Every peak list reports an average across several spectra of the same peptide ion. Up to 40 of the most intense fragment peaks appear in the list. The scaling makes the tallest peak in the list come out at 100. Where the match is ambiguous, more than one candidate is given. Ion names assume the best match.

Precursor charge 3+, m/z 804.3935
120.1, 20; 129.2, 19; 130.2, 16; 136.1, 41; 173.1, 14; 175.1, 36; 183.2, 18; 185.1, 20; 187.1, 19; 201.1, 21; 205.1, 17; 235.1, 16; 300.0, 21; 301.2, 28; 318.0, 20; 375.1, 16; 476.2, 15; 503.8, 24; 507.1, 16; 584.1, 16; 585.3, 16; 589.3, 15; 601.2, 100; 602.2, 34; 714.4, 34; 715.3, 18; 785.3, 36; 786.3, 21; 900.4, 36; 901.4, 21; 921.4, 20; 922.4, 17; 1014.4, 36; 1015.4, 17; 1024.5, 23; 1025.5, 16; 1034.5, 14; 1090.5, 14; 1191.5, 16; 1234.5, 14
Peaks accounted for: 136.1 = Imm-Y | 175.1 = y1 | 205.1 = b2 | 300.0 = b3-H2O | 301.2 = y5 2+ | 318.0 = b3 | 375.1 = y3 | 584.1 = y5-NH3 | 589.3 = y10 2+ | 601.2 = y5 | 602.2 = y5 M+1 | 714.4 = y6 | 715.3 = y6 M+1 | 785.3 = y7 | 786.3 = y7 M+1 | 900.4 = y8 | 901.4 = y8 M+1 | 921.4 = b8 | 1014.4 = y9 | 1015.4 = y9 M+1 | 1034.5 = b9 | 1234.5 = b11
Likeliest peptide: GM(+15.99)LQPHQIIAEYNN(+0.98)AIPEAER
P(correct): 95%
Lower-ranked matches: none
Elemental formula: C104H163N29O35S | Calculated monoisotopic mass: 2410.1587 Da | Bond coverage: 12 of 20 | Protein match: Sucrose synthase 2 (SUS1, P49036) | Location: 44-64 | Organism: Zea mays | Order not shown by the fragments: G1-M2, Q4-I8, A10-E11, P17-E18, A19-E20

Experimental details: Taxonomy: Zea mays. Fragmentation type: HCD. Expect fragment mass errors of up to 0.5 m/z.